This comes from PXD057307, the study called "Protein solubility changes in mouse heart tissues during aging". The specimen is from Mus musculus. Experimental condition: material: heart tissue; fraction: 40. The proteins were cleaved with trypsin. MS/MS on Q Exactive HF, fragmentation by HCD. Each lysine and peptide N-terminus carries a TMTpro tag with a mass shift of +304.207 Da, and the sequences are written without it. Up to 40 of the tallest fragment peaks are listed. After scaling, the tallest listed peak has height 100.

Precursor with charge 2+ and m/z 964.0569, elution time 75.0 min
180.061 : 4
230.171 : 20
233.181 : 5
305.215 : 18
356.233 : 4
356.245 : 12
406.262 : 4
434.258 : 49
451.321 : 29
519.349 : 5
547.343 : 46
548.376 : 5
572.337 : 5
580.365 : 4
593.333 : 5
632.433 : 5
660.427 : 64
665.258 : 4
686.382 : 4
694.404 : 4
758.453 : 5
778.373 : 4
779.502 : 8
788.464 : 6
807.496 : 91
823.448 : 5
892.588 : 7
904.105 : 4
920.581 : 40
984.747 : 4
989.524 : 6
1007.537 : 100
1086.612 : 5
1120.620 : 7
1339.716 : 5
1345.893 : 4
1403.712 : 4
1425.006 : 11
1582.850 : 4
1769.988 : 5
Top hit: EILFIPSENEK - 99%
Modifications: only the fixed ones | Formula: C76[13C]14H145N15[15N]4O26 | Theoretical neutral mass: 1926.0959 Da | Source protein: Peptide-N(4)-(N-acetyl-beta-glucosaminyl)asparagine amidase (Ngly1, Q9JI78) | Residues: 475-485 | Order not shown by the fragments: P6-S7
Peak annotations:
m/z 305.215: tag ion
m/z 406.262: a1
m/z 434.258: b1
m/z 451.321: y1
m/z 519.349: a2
m/z 547.343: b2
m/z 580.365: y2
m/z 632.433: a3
m/z 660.427: b3
m/z 694.404: y3
m/z 779.502: a4
m/z 807.496: b4
m/z 823.448: y4
m/z 892.588: a5
m/z 920.581: b5
m/z 989.524: y6-18
m/z 1007.537: y6
m/z 1120.620: y7